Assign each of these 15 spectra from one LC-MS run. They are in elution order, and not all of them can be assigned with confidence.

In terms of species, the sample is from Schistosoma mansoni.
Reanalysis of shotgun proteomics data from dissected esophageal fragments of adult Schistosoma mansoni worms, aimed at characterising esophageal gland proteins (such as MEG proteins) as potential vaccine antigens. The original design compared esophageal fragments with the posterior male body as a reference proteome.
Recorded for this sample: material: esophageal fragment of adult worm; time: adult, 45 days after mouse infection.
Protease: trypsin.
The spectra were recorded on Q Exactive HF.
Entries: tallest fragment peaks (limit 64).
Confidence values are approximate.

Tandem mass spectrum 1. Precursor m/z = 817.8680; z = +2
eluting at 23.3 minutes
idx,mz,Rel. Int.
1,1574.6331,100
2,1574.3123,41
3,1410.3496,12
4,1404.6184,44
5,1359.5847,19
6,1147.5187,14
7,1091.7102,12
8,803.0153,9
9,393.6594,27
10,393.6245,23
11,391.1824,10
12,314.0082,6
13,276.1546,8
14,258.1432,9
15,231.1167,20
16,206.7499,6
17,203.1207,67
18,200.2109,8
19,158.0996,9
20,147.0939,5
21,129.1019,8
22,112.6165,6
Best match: MVADADKYKAEDEK and a sodium ion in place of a proton (+21.982 Da), position not fixed by the fragments
Certainty: tentative
Fragment assignments: 276.1546 (y2); 391.1824 (y3); 1147.5187 (y9); 1404.6184 (y12); 231.1167 (b2); 1359.5847 (b12); 129.1019 (y1-H2O); 258.1432 (y2-H2O); 203.1207 (a2)

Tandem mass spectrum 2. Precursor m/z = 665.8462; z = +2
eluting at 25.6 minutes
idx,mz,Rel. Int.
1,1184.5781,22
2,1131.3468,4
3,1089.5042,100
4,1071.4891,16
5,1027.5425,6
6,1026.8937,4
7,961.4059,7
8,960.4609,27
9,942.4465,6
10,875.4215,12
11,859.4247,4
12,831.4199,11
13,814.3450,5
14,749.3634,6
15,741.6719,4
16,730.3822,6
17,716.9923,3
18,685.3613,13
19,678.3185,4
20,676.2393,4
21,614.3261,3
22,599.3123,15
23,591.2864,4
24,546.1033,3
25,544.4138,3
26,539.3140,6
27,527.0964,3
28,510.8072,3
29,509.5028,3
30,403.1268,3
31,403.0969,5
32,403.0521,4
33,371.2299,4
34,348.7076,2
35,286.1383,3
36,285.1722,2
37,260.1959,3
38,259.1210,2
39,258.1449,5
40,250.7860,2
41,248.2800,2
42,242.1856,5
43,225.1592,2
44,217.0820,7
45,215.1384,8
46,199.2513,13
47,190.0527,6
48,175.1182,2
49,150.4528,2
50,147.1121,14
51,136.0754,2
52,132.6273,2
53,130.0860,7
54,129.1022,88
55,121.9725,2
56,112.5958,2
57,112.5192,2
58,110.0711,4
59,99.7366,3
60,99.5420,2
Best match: LKEEYEKLEK with a sodium ion in place of a proton (+21.982 Da) (unlocalised)
Certainty: fairly confident
Fragment assignments: 147.1121 (y1); 831.4199 (y6); 960.4609 (y7); 1089.5042 (y8); 242.1856 (b2); 371.2299 (b3); 942.4465 (b7); 1184.5781 (b9); 129.1022 (y1-H2O); 130.0860 (y1-NH3); 258.1449 (y2-H2O); 1071.4891 (y8-H2O); 225.1592 (b2-NH3); 136.0754 (imm(Y))

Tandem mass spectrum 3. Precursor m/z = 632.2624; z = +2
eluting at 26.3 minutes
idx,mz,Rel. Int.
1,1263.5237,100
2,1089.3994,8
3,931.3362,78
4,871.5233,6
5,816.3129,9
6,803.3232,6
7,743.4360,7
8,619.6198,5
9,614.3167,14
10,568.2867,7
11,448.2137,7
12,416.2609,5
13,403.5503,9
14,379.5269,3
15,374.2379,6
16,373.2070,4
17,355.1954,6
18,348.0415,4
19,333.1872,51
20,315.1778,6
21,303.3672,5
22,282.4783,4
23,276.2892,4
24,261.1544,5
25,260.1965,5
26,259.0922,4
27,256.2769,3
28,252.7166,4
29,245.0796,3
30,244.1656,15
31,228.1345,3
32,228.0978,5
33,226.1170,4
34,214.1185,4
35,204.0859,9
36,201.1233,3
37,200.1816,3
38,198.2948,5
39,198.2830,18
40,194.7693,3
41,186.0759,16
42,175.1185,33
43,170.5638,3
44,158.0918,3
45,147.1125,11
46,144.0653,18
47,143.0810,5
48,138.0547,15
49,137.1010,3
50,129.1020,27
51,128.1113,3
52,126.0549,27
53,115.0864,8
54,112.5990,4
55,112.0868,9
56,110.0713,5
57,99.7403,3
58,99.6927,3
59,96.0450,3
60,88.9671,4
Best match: no peptide assigned

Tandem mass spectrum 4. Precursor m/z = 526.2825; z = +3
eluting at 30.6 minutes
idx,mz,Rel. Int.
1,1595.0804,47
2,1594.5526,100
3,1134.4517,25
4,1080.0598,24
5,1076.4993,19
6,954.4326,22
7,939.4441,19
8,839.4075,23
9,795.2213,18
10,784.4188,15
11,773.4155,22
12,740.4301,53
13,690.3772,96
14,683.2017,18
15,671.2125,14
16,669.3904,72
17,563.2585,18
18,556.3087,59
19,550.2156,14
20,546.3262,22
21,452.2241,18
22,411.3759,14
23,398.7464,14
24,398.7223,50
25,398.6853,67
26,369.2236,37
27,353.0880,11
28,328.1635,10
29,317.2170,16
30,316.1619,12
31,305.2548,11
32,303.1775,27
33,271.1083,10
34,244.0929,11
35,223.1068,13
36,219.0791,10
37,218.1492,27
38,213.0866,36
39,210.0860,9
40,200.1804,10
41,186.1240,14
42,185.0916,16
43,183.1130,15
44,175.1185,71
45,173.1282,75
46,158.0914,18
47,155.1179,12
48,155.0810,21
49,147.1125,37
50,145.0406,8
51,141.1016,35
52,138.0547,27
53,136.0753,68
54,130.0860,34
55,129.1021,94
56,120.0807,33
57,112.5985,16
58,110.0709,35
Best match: (+57.02)-KAEIGIAM(+15.99)GSGTAVAK
Certainty: leaning
Fragment assignments: 147.1125 (y1); 218.1492 (y2); 317.2170 (y3); 546.3262 (y6); 690.3772 (y8); 186.1240 (b1); 556.3087 (b5); 669.3904 (b6); 740.4301 (b7); 129.1021 (y1-H2O); 130.0860 (y1-NH3); 773.4155 (y9-CH4SO); 120.0807 (b2-H2O++); 185.0916 (b3-NH3++)

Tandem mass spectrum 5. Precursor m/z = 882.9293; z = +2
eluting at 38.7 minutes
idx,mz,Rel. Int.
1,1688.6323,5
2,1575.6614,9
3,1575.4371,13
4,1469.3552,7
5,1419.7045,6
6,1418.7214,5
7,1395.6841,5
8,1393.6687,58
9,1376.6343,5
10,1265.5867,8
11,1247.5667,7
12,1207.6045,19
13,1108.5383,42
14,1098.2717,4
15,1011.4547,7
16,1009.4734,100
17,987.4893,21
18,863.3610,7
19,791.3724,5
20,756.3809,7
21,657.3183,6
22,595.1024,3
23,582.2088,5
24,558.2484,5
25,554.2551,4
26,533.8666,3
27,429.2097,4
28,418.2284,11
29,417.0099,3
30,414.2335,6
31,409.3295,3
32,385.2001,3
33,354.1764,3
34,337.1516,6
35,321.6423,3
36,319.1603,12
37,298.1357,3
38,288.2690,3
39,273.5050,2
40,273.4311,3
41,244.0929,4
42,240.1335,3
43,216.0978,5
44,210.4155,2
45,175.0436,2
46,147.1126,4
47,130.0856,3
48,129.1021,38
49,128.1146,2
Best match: unidentified

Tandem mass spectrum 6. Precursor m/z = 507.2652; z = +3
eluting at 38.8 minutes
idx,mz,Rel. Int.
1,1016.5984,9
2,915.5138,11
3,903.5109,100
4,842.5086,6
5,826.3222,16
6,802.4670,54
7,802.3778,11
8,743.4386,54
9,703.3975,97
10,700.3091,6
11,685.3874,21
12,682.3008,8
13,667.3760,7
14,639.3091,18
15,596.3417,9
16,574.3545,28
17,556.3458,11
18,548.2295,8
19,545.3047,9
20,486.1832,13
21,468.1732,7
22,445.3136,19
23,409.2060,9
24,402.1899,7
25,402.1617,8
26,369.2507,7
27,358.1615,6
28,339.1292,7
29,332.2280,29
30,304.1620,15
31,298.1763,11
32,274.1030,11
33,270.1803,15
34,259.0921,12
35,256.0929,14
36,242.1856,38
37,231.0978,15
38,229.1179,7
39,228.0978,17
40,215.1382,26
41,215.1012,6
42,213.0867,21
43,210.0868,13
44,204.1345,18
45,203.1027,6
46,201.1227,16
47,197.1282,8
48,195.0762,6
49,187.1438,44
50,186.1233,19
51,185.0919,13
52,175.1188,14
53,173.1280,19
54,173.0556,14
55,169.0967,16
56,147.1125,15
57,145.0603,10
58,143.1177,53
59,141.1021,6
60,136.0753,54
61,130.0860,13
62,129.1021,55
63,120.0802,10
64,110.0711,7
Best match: DGTETITVEELK(+57.02)K
Certainty: leaning
Fragment assignments: 147.1125 (y1); 332.2280 (y2); 445.3136 (y3); 574.3545 (y4); 703.3975 (y5); 802.4670 (y6); 903.5109 (y7); 1016.5984 (y8); 173.0556 (b2); 274.1030 (b3); 129.1021 (y1-H2O); 130.0860 (y1-NH3); 556.3458 (y4-H2O); 685.3874 (y5-H2O); 256.0929 (b3-H2O); 486.1832 (b5-H2O); 700.3091 (b7-H2O); 145.0603 (a2); 358.1615 (VEE internal)

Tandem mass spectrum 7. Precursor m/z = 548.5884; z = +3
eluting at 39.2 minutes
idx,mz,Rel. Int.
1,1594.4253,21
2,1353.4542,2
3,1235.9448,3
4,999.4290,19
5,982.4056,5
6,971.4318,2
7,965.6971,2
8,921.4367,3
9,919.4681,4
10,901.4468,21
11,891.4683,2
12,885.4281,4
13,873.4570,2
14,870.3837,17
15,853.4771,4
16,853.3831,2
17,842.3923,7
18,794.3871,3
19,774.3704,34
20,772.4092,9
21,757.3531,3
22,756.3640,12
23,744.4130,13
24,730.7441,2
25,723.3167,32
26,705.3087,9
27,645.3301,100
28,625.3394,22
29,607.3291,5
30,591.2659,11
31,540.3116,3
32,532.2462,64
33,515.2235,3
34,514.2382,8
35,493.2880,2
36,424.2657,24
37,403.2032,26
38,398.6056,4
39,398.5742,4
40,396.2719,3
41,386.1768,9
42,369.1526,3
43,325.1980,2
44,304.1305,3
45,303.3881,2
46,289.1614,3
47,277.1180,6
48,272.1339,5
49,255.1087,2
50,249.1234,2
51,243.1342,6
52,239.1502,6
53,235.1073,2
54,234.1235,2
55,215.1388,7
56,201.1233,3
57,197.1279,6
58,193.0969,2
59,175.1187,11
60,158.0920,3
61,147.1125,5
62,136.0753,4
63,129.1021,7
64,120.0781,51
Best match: VRS(+79.97)VSNFEIENNR
Certainty: confident
Modifications: phosphorylation on S3
Fragment assignments: 175.1187 (y1); 289.1614 (y2); 403.2032 (y3); 532.2462 (y4); 645.3301 (y5); 774.3704 (y6); 921.4367 (y7); 723.3167 (b6); 870.3837 (b7); 999.4290 (b8); 158.0920 (y1-NH3); 272.1339 (y2-NH3); 386.1768 (y3-NH3); 514.2382 (y4-H2O); 515.2235 (y4-NH3); 756.3640 (y6-H2O); 757.3531 (y6-NH3); 239.1502 (b2-NH3); 120.0781 (b2-NH3++); 325.1980 (b3-H3PO4); 424.2657 (b4-H3PO4); 591.2659 (b5-H2O); 625.3394 (b6-H3PO4); 705.3087 (b6-H2O); 772.4092 (b7-H3PO4); 901.4468 (b8-H3PO4); 982.4056 (b8-NH3); 842.3923 (a7); 971.4318 (a8); 215.1388 (EI-CO internal); 243.1342 (EI internal); 249.1234 (FE-CO internal); 277.1180 (FE internal)

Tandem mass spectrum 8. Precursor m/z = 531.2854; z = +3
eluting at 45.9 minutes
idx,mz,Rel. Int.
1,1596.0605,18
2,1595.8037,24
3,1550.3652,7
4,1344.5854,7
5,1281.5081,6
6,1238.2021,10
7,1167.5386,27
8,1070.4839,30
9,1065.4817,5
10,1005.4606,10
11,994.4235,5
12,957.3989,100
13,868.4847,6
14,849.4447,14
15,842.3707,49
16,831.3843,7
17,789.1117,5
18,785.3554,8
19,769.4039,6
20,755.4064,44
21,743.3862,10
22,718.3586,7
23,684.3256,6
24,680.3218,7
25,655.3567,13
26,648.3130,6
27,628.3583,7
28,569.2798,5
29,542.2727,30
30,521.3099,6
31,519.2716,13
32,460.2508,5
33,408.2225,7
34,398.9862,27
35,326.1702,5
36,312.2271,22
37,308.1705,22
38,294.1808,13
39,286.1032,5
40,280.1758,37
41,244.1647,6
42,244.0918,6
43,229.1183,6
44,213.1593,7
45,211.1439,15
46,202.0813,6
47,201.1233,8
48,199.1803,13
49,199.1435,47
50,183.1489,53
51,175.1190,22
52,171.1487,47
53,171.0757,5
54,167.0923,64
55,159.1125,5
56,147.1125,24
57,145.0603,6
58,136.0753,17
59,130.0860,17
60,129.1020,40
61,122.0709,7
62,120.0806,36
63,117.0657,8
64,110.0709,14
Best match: VVLLPIDGSEH(+57.02)AER
Certainty: leaning
Other possibilities: VVLLPIDGSEHAE(+57.02)R - doubtful
Fragment assignments, assuming the first: 175.1190 (y1); 569.2798 (y4); 785.3554 (y6); 842.3707 (y7); 957.3989 (y8); 1070.4839 (y9); 1167.5386 (y10); 199.1435 (b2); 312.2271 (b3); 171.1487 (a2); 326.1702 (PID internal); 110.0709 (imm(H))

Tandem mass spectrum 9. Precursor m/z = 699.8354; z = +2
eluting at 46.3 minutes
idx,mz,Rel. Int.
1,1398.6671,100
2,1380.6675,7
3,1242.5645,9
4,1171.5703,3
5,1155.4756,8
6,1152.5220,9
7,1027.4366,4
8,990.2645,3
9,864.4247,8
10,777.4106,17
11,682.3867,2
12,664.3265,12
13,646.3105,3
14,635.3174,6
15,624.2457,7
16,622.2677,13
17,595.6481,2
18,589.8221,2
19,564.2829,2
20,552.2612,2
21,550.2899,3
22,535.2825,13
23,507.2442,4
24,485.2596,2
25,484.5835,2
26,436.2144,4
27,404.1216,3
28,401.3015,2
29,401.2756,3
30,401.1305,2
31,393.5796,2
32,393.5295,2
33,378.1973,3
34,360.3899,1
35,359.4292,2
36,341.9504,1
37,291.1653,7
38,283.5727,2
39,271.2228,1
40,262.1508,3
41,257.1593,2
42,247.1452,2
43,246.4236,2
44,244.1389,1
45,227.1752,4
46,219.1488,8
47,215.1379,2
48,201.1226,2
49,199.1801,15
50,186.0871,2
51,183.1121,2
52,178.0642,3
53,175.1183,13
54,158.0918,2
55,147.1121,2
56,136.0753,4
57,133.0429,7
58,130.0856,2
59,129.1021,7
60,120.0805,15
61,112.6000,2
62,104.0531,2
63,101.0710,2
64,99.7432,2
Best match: LLEEDLEVSSSR with a sodium ion in place of a proton (+21.982 Da); the site is not settled
Certainty: fairly confident
Fragment assignments: 175.1183 (y1); 262.1508 (y2); 436.2144 (y4); 535.2825 (y5); 664.3265 (y6); 777.4106 (y7); 227.1752 (b2); 378.1973 (b3); 507.2442 (b4); 622.2677 (b5); 158.0918 (y1-NH3); 244.1389 (y2-H2O); 646.3105 (y6-H2O); 1155.4756 (y10-NH3); 199.1801 (a2); 1398.6671 (precursor)

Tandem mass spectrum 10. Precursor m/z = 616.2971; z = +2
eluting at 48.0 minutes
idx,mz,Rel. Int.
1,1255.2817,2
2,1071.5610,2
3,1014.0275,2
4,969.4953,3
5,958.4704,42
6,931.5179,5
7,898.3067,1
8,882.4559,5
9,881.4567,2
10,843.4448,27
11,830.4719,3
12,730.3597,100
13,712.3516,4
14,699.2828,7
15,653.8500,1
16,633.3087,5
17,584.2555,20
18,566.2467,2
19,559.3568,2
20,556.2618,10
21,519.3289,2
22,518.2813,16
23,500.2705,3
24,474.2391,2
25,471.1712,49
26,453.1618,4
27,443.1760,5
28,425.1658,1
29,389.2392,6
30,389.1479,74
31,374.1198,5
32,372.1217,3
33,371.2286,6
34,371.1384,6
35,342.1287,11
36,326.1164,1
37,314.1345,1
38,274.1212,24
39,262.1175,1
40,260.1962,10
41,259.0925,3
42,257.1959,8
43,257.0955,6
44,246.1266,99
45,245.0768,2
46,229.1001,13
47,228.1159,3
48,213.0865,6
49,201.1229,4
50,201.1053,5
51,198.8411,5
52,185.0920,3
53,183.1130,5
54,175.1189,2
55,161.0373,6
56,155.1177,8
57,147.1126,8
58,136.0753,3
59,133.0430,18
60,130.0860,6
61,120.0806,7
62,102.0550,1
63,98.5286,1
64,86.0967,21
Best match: C(+57.02)LDIPDEEIK
Certainty: confident
Modifications: carbamidomethylation on C1
Fragment assignments: 147.1126 (y1); 260.1962 (y2); 389.2392 (y3); 518.2813 (y4); 633.3087 (y5); 730.3597 (y6); 843.4448 (y7); 958.4704 (y8); 1071.5610 (y9); 274.1212 (b2); 389.1479 (b3); 130.0860 (y1-NH3); 371.2286 (y3-H2O); 500.2705 (y4-H2O); 712.3516 (y6-H2O); 371.1384 (b3-H2O); 133.0430 (a1); 246.1266 (a2); 185.0920 (PD-CO internal); 213.0865 (PD internal); 245.0768 (DE internal); 259.0925 (EE internal); 342.1287 (PDE internal); 374.1198 (DEE internal); 471.1712 (PDEE internal); 584.2555 (PDEEI internal); 86.0967 (imm(L/I)); 102.0550 (imm(E))

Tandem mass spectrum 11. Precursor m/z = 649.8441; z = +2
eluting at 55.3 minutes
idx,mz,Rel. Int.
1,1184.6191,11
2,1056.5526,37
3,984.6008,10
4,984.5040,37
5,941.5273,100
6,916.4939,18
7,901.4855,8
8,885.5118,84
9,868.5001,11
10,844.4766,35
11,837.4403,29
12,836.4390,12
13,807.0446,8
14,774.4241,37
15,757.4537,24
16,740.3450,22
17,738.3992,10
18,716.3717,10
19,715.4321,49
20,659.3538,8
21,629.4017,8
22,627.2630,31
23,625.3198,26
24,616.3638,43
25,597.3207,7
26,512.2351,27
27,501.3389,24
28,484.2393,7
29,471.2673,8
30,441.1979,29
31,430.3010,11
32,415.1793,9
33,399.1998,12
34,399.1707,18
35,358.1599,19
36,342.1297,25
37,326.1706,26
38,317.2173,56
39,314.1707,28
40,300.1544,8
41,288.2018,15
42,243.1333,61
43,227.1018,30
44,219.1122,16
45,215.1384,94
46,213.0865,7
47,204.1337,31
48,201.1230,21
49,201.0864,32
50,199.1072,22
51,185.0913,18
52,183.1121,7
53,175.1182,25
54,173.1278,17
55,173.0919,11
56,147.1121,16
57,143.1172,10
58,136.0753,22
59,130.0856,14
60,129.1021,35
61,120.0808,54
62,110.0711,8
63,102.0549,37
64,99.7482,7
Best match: unidentified

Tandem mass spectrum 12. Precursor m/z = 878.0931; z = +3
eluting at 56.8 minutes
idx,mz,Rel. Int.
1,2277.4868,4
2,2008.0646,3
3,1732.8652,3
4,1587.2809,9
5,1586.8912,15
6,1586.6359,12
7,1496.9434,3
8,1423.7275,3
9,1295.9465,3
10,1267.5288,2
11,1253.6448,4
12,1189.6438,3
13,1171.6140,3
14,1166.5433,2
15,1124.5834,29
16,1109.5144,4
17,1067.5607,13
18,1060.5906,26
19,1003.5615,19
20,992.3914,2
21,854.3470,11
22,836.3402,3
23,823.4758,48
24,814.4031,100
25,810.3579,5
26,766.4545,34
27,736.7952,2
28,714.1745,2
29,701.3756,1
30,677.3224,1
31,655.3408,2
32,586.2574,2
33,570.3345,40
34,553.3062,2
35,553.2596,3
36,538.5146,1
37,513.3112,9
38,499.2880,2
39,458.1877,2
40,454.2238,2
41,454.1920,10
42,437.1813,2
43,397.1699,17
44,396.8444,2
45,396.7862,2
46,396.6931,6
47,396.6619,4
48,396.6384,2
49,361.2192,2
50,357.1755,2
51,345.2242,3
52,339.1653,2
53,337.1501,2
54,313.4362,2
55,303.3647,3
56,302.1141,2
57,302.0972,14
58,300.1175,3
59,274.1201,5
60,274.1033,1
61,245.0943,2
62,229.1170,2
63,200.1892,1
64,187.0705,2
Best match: DGEVGPP(+15.99)GEP(+15.99)GSVGLQGPM(+15.99)GPVGPAGLR
Certainty: doubtful
Other possibilities: DGEVGPP(+15.99)GEP(+15.99)GSVGLQGP(+15.99)MGPVGPAGLR - doubtful
Fragment assignments, assuming the first: 345.2242 (y3); 513.3112 (y5); 570.3345 (y6); 766.4545 (y8); 823.4758 (y9); 1067.5607 (y11); 1124.5834 (y12); 302.0972 (b3); 458.1877 (b5); 854.3470 (b9); 1267.5288 (b14); 553.3062 (y6-NH3); 1003.5615 (y11-CH4SO); 1060.5906 (y12-CH4SO); 836.3402 (b9-H2O); 274.1033 (a3); 187.0705 (GE internal); 229.1170 (EV internal); 245.0943 (PM(+15.99) internal); 300.1175 (P(+15.99)GE internal); 302.1141 (GPM(+15.99) internal); 357.1755 (P(+15.99)GSV internal); 397.1699 (PP(+15.99)GE internal)

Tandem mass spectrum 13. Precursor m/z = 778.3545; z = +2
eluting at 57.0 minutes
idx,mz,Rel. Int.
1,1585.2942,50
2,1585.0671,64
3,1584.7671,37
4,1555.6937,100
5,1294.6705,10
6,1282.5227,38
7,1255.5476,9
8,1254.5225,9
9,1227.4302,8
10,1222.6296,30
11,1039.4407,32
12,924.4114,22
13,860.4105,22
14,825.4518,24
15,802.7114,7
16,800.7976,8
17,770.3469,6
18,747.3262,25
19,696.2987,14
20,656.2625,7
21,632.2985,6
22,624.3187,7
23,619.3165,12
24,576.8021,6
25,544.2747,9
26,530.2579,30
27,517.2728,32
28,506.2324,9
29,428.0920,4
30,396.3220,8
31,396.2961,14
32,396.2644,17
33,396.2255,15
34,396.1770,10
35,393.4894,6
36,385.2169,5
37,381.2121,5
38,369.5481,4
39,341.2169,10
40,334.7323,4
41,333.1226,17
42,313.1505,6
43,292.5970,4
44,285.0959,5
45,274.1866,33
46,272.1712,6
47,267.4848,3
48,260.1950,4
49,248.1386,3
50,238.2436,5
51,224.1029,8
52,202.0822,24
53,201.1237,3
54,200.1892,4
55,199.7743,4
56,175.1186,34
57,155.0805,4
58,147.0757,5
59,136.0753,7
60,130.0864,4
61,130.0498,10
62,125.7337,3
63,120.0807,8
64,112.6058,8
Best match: SNMIIDLDDNEVR plus a sodium ion in place of a proton (+21.982 Da), site not determined
Certainty: fairly confident
Fragment assignments: 175.1186 (y1); 274.1866 (y2); 517.2728 (y4); 632.2985 (y5); 747.3262 (y6); 860.4105 (y7); 202.0822 (b2); 333.1226 (b3); 696.2987 (b6); 924.4114 (b8); 1039.4407 (b9); 1282.5227 (b11); 385.2169 (y3-H2O); 1254.5225 (a11); 1555.6937 (precursor)

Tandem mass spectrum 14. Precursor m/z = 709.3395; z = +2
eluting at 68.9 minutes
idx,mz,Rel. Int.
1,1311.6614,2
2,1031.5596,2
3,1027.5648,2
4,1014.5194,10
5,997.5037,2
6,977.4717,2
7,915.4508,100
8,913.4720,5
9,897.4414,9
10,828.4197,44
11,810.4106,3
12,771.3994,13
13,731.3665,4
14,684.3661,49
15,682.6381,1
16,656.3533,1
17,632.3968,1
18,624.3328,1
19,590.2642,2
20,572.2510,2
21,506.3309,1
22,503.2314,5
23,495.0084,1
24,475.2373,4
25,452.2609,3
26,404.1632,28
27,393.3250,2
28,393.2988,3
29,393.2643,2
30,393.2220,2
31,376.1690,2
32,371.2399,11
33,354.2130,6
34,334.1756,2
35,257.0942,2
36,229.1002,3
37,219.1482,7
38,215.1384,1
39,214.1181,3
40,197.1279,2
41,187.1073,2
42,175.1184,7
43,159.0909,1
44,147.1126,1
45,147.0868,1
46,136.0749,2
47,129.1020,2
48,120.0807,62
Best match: C(+39.99)IFVSGSPSEPVR
Certainty: leaning
Fragment assignments: 175.1184 (y1); 371.2399 (y3); 684.3661 (y6); 771.3994 (y7); 828.4197 (y8); 915.4508 (y9); 1014.5194 (y10); 257.0942 (b2); 404.1632 (b3); 503.2314 (b4); 590.2642 (b5); 354.2130 (y3-NH3); 334.1756 (y6-NH3++); 810.4106 (y8-H2O); 897.4414 (y9-H2O); 572.2510 (b5-H2O); 229.1002 (a2); 376.1690 (a3); 475.2373 (a4); 187.1073 (VS internal); 197.1279 (PV internal); 120.0807 (imm(F))

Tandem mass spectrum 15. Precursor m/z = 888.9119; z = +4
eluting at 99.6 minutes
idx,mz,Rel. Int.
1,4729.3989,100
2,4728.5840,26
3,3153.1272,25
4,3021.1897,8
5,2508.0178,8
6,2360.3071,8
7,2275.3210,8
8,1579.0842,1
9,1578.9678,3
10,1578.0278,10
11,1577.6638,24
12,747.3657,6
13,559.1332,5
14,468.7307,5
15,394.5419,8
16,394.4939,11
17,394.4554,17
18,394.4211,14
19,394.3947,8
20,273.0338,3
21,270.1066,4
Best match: FNVMC(+57.02)VLGKPYPSDSTDFIRMGLEGDWDSSK at M+1
Certainty: doubtful
Other possibilities: NNFGYKGSVFHRIIPGFM(+15.99)C(+57.02)QGGDFTNGDGTGGK at M+1 - doubtful; GLIPVM(+15.99)C(+57.02)VATMGTTSTC(+57.02)EFENLYEIGNIC(+57.02)KK - doubtful
Fragment assignments, assuming the first: 747.3657 (b13++)